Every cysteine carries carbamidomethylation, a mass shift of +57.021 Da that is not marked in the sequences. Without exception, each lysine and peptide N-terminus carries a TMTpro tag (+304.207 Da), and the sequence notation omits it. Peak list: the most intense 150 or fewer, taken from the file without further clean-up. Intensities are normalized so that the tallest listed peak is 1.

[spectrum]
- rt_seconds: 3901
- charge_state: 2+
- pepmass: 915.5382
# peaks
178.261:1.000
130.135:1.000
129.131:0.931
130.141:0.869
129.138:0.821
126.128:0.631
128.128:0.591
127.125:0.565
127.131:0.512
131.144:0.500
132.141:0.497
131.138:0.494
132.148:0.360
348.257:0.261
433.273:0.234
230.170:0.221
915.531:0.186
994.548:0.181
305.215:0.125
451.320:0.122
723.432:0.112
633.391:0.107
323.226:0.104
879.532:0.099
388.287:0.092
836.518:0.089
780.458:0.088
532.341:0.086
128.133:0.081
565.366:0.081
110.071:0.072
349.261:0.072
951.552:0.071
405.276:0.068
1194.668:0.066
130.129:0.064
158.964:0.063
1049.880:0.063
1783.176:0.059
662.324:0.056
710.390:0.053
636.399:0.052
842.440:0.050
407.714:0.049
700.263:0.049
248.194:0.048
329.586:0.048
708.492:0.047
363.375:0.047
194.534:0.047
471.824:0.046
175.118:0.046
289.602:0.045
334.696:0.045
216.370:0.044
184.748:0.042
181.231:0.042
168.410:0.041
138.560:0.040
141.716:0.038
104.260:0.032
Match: QVTFVDISANK
Chance of being right: 0.99
Modified residues: only the fixed ones
Formula: C70[13C]14H138N16[15N]4O24
Theoretical neutral mass: 1829.0544 Da
Precursor mass error: +4.1 ppm
Share of listed intensity explained: 77%
Bonds covered: 10 of 10
From protein: Leucine-rich repeat-containing protein 2 (Lrrc2, Q8VDB8)
Residues: 215-225
Organism: Mus musculus
Precursor neutral mass: 1829.062 Da
Residues whose order the peaks leave open: none
Interpreted peaks:
| m/z | ion |
|---|---|
| 451.32 | y1 |
| 565.37 | y2 |
| 636.40 | y3 |
| 723.43 | y4 |
| 836.52 | y5 |
| 951.55 | y6 |
| 433.27 | b1 |
| 532.34 | b2 |
| 633.39 | b3 |
| 780.46 | b4 |
| 879.53 | b5 |
| 994.55 | b6 |
| 1194.67 | b8 |
| 405.28 | a1 |
| 915.53 | precursor++ |
| 305.22 | intact tag |
| 126.13 | reporter ion |
| 127.13 | reporter ion |
| 127.13 | reporter ion |
| 128.13 | reporter ion |
| 128.13 | reporter ion |
| 129.13 | reporter ion |
| 129.14 | reporter ion |
| 130.13 | reporter ion |
| 130.14 | reporter ion |
| 130.14 | reporter ion |
| 131.14 | reporter ion |
| 131.14 | reporter ion |
| 132.14 | reporter ion |
| 132.15 | reporter ion |

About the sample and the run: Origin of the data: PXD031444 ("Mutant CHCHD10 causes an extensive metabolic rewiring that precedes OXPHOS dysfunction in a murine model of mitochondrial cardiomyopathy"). Sampled organism(s): Mus musculus. Sample conditions: material: heart. The peptides come from proteins digested with trypsin. Instrument: Orbitrap Fusion Lumos; fragmentation: HCD.